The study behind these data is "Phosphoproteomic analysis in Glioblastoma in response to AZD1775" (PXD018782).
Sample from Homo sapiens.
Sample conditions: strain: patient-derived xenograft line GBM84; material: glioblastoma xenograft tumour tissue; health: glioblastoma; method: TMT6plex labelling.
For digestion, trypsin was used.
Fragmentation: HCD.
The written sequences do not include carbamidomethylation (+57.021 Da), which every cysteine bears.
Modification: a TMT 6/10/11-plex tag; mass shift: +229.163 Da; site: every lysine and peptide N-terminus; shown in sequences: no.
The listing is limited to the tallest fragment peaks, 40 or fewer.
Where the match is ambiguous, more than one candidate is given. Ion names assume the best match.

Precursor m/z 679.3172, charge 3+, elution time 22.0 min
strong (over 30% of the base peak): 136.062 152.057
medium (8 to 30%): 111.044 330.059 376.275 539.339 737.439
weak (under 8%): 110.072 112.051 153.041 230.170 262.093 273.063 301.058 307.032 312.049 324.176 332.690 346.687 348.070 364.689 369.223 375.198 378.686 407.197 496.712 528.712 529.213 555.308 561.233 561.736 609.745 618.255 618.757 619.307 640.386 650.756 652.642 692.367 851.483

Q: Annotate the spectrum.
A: 376.275 y1, 539.339 y2, 640.386 y3, 737.439 y4, 369.223 y4(2+), 851.483 y5, 619.307 b3, 378.686 b4(2+), 407.197 b5(2+), 528.712 b6(2+), 555.308 b3-CH4SO, 692.367 b4-CH4SO, 110.072 Imm-H, 230.170 whole tag, 529.213 b6(2+) 13C

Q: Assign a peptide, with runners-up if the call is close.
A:
  M[Oxidation]QNHGY[Phospho]ENPTYK (0.99)

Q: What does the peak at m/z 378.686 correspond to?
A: m/z 378.686 corresponds to b4(2+), i.e. the first 4 residues (MQNH), charge 2+.

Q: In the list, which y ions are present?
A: y1, y2, y3, y4 and y5.

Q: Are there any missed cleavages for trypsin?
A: None were missed.